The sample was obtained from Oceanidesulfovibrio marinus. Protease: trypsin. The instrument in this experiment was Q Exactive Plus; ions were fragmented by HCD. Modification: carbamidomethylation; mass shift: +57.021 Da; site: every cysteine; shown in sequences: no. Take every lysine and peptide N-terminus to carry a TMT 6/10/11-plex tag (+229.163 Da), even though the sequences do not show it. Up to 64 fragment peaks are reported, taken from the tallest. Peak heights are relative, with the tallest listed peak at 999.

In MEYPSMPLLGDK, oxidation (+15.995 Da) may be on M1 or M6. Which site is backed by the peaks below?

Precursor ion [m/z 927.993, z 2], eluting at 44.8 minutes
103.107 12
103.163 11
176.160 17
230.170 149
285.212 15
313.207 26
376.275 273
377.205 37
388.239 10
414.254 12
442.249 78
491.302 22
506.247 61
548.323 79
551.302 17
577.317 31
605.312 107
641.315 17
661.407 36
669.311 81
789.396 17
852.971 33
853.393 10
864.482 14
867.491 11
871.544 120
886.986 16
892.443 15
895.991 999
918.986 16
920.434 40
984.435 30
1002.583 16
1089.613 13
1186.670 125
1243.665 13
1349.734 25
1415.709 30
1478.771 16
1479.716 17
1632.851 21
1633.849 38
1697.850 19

The site of modification is M1; the peptide is M[+15.9949]EYPSMPLLGDK. Looking at b_2+ at 506.247, b_3+ at 669.311 and y_9+ at 1186.670, the match is with M1, not with M6.

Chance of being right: 0.99
Peak assignments:
376.275	y_1+
491.302	y_2+
548.323	y_3+
661.407	y_4+
871.544	y_6+
1002.583	y_7+
1089.613	y_8+
1186.670	y_9+
1349.734	y_10+
1478.771	y_11+
377.205	b_1+
506.247	b_2+
669.311	b_3+
853.393	b_5+
984.435	b_6+
1479.716	b_11+
442.249	b_2-CH4SO+
605.312	b_3-CH4SO+
789.396	b_5-CH4SO+
920.434	b_6-CH4SO+
1243.665	b_9-CH4SO+
1415.709	b_11-CH4SO+
641.315	a_3+
895.991	parent-CH4SO++
918.986	parent-H2O++
230.170	intact tag